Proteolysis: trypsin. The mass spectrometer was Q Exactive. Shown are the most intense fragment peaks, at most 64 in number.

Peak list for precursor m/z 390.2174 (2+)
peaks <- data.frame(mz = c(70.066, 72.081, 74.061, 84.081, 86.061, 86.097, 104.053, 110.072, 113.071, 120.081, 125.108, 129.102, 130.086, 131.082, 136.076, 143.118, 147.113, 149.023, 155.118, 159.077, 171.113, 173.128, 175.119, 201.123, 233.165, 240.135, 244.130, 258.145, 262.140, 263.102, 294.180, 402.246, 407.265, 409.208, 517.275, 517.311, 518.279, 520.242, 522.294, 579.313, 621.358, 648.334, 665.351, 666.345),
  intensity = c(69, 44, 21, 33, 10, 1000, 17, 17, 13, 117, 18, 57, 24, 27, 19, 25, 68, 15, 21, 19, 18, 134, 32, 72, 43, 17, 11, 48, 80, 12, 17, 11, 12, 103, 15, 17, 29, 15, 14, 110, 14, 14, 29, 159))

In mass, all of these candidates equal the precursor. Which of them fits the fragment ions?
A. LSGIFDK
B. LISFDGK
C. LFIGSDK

Option A, LSGIFDK. The b and y ions that match come to 8 for A, 2 for B and 3 for C.

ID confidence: 99%
What each peak is:
- 84.081: imm. K-17
- 86.097: imm. L/I
- 120.081: imm. F
- 129.102: y1-18
- 130.086: y1-17
- 143.118: int GI-28
- 147.113: y1
- 171.113: int GI
- 173.128: a2
- 201.123: b2
- 240.135: b3-18
- 244.130: y2-18
- 258.145: b3
- 262.140: y2
- 263.102: int FD
- 409.208: y3
- 522.294: y4
- 579.313: y5
- 648.334: y6-18
- 666.345: y6